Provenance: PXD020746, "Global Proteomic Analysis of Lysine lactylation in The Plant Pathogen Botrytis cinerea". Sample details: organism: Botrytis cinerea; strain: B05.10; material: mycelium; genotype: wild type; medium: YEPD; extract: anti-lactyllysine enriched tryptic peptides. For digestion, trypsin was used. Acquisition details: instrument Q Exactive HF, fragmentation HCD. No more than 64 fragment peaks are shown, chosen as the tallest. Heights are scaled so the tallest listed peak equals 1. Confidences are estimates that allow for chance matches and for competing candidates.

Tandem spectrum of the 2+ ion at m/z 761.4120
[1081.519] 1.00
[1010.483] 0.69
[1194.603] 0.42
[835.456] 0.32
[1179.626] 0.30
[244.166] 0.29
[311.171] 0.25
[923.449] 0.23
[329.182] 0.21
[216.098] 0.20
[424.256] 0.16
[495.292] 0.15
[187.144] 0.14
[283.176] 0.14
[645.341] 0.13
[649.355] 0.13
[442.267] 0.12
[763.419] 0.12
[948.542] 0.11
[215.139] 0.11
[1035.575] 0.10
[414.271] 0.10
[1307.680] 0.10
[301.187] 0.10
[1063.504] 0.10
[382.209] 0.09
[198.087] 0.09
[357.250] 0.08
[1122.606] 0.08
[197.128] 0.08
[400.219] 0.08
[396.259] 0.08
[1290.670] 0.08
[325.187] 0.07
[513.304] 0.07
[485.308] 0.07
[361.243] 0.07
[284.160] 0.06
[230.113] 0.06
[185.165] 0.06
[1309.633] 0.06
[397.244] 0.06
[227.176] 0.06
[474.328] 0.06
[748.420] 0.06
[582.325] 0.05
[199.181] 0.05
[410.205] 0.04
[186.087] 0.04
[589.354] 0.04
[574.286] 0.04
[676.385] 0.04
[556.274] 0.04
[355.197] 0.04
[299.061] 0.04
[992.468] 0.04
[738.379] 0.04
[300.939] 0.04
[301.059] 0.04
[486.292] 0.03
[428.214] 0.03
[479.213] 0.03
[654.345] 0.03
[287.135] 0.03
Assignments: y2 +PK = 244.166, y3 +L = 357.250, y4 +E = 486.292, y5 +Y = 649.355, y6 +V = 748.420, y7 +S = 835.456, y8 +I = 948.542, y9 +S = 1035.575, y10 +S = 1122.606, y11 +G = 1179.626, y12 +Q = 1307.680, y12++ = 654.345, b2 +LT = 215.139, b4 +QG = 400.219, b6 +SS = 574.286, y12-H2O++ = 645.341, b2-H2O = 197.128, b3-H2O = 325.187, b4-H2O = 382.209, b6-H2O = 556.274, a2 = 187.144, int TQG = 287.135, int SVYE = 479.213
Hits:
1. LTQGSSISVYELPK 0.99
Modifications: none; Molecular formula: C68H112N16O23; Monoisotopic mass: 1520.8086 Da; Mass error: +0.5 ppm; Bonds covered: 11 of 13; Precursor neutral mass: 1520.809 Da; Residues whose order the peaks leave open: L1-T2, P13-K14